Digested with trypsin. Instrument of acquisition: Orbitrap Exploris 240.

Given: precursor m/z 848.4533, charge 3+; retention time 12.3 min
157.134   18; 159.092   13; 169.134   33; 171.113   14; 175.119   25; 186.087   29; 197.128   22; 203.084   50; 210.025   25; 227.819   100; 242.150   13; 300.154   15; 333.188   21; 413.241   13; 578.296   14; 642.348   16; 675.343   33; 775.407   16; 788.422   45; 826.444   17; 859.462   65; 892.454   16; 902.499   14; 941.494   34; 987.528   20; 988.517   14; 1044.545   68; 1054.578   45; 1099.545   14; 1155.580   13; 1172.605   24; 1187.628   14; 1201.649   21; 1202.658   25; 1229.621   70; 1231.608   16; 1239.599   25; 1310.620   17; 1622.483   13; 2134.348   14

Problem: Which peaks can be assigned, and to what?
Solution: 175.119: y1 +R, 333.188: y3 +AS, 675.343: y6 +NEV, 788.422: y7 +L, 859.462: y8 +A, 987.528: y9 +Q, 1044.545: y10 +G, 1172.605: y11 +Q, 1229.621: y12 +G, 300.154: b3 +ADL, 413.241: b4 +L, 941.494: b9, 1054.578: b10 +I, 1201.649: b11 +F, 1155.580: y11-NH3, 578.296: y11-NH3++, 171.113: internal IG, 186.087: internal GQ, 1202.658: b11 13C

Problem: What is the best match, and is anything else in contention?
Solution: ADLLKVN(deam)GEIFIGQGQALNEVASR
Conf.: 0.90
Alternative assignments: n/a

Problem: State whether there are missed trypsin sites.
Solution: Missed cleavage count: 1; located after K5.

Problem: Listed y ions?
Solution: y1, y3, y6, y7, y8, y9, y10, y11 and y12.

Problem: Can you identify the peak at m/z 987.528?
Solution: The m/z 987.528 peak is y9, meaning the last 9 residues (QALNEVASR), charge 1+.

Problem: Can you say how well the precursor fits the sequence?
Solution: Since the calculated m/z is 848.4536, the error works out to -0.4 ppm.